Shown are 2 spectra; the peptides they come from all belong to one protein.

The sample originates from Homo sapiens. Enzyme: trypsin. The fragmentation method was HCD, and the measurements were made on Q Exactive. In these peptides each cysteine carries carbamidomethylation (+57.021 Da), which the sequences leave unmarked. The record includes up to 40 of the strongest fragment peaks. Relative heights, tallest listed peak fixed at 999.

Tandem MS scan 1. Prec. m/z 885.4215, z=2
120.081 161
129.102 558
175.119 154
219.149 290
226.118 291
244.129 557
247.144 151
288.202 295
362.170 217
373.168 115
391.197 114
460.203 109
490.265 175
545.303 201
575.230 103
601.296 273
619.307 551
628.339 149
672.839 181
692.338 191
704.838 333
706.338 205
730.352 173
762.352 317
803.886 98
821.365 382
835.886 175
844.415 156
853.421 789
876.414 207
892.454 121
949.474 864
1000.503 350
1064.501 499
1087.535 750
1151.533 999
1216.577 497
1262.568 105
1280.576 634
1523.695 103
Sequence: VFDKESN(+0.98)GTVM(+15.99)GAELR (near certain, 99%)
Interpreted peaks: 175.119 -> y1 | 288.202 -> y2 | 545.303 -> y5 | 692.338 -> y6 | 892.454 -> y8 | 949.474 -> y9 | 1064.501 -> y10 | 1151.533 -> y11 | 1280.576 -> y12 | 704.838 -> y13++ | 1523.695 -> y14 | 762.352 -> y14++ | 835.886 -> y15++ | 247.144 -> b2 | 362.170 -> b3 | 490.265 -> b4 | 619.307 -> b5 | 706.338 -> b6 | 821.365 -> b7 | 628.339 -> y6-CH4SO | 1000.503 -> y10-CH4SO | 1087.535 -> y11-CH4SO | 1216.577 -> y12-CH4SO | 1262.568 -> y12-H2O | 672.839 -> y13-CH4SO++ | 730.352 -> y14-CH4SO++ | 803.886 -> y15-CH4SO++ | 601.296 -> b5-H2O | 219.149 -> a2 | 853.421 -> precursor-CH4SO++ | 876.414 -> precursor-H2O++ | 244.129 -> internal DK | 373.168 -> internal DKE | 391.197 -> internal FDK | 460.203 -> internal DKES | 120.081 -> immonium F

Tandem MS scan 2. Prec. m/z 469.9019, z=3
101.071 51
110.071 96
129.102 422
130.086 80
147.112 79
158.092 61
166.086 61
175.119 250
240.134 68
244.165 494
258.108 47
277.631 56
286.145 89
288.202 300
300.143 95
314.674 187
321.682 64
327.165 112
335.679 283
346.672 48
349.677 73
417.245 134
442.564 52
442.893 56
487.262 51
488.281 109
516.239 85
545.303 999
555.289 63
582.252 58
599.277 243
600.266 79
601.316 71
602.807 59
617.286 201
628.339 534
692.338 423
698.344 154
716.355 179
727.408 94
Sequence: KESNGTVM(+15.99)GAELR (near certain, 99%)
Interpreted peaks: 175.119 -> y1 | 288.202 -> y2 | 417.245 -> y3 | 488.281 -> y4 | 545.303 -> y5 | 692.338 -> y6 | 346.672 -> y6++ | 516.239 -> b5 | 617.286 -> b6 | 716.355 -> b7 | 158.092 -> y1-NH3 | 628.339 -> y6-CH4SO | 314.674 -> y6-CH4SO++ | 727.408 -> y7-CH4SO | 240.134 -> b2-H2O | 327.165 -> b3-H2O | 599.277 -> b6-H2O | 600.266 -> b6-NH3 | 300.143 -> b6-H2O++ | 698.344 -> b7-H2O | 349.677 -> b7-H2O++ | 258.108 -> internal GAE

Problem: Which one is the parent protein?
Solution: Myosin light chain 4 (MYL4, P12829).

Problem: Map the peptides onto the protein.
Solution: VFDKESNGTVMGAELR (141-156), KESNGTVMGAELR (144-156).

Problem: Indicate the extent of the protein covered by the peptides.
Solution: covered=16; length=197 residues; coverage=8%